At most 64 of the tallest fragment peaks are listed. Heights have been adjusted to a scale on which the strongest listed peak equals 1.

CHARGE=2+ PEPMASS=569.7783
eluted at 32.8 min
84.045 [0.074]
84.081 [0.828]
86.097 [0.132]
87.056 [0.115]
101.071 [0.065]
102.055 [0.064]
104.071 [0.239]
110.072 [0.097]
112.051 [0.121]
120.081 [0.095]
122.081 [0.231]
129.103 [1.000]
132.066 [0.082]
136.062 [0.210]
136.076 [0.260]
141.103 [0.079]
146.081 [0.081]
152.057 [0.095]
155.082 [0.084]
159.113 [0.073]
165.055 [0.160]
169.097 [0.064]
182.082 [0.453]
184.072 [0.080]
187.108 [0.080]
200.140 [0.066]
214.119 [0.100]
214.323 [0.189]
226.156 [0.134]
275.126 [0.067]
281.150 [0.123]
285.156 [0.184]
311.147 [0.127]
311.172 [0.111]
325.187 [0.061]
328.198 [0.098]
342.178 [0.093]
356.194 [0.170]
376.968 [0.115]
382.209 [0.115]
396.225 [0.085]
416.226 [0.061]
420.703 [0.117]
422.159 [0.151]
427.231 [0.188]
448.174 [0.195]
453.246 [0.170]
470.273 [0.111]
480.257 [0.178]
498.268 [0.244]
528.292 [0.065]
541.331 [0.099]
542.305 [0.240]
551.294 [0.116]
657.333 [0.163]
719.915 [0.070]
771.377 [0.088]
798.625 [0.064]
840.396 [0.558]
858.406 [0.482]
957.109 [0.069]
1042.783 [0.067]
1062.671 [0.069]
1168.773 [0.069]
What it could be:
  AARGATENSVY (99%)
Calculated monoisotopic mass: 1137.5415 Da | Mass error: +0.5 ppm | Bonds covered: 5 of 10 | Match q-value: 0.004 | Source protein: Eukaryotic translation initiation factor 2-alpha kinase 3 (EIF2AK3, Q9NZJ5) | Location: 377-387 | Observed mass: 1137.542 Da
Annotated peaks:
- y(1), 182.082
- y(2), 281.150
- b(6), 528.292
- b(7), 657.333
- b(8), 771.377
- b(9), 858.406
- b(9)-H2O, 840.396
- b(9)-H2O^2, 420.703
- imm(E-H2O), 84.045
- imm(N), 87.056
- imm(E), 102.055
- imm(Y), 136.076

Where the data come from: The study's record names Homo sapiens and Human immunodeficiency virus 1. Recorded for this sample: strain: CD4.221-C*12:02; material: B lymphoblastoid cells; treatment: HIV-1 NL4-3 PolV472A infection; genotype: virus Pol V472A mutant; time: 3 days post infection; extract: HLA class I peptides (W6/32 immunoprecipitation); fraction: odd fraction pool. Proteolytic digestion was not part of the sample preparation. Measurements were performed with Q Exactive HF as the instrument.